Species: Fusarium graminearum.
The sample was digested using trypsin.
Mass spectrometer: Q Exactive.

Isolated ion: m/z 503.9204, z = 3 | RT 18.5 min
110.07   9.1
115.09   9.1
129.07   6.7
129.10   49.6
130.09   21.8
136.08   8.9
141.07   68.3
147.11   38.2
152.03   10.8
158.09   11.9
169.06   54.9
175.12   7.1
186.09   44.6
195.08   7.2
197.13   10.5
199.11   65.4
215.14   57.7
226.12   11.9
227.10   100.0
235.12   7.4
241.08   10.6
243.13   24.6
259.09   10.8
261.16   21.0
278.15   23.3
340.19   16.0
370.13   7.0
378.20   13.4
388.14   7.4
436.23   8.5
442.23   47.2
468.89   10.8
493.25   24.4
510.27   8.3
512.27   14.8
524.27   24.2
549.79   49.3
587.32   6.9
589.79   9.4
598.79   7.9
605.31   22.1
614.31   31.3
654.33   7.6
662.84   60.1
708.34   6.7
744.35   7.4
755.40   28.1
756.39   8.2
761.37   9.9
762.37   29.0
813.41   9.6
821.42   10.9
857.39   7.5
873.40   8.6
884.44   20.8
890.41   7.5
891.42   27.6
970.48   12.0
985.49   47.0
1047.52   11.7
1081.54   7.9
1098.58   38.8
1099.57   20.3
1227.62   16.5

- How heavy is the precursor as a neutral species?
  The calculation (m/z − 1.00728) × 3 returns 1508.739 Da.

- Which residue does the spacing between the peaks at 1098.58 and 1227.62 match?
  For a gap of 129.04, the match is glutamate (E), with residue mass 129.04.

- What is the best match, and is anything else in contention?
  #1 ANPELTESRPHMK, 99%

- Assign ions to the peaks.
  y1 147.11, y2 278.15, y4 512.27, y6 755.40, y6^2 378.20, y7 884.44, y8 985.49, y8^2 493.25, y9 1098.58, y9^2 549.79, y10 1227.62, y10^2 614.31, y11^2 662.84, y11^3 442.23, b2 186.09, y1-H2O 129.10, y1-NH3 130.09, y9-NH3 1081.54, y10-H2O^2 605.31, y11-NH3^2 654.33, b2-NH3 169.06, a2 158.09, int. LT-H2O 197.13, int. PE-CO 199.11, int. LT 215.14, int. PE 227.10, int. PH 235.12, int. EL 243.13, int. PEL 340.19, Imm-H 110.07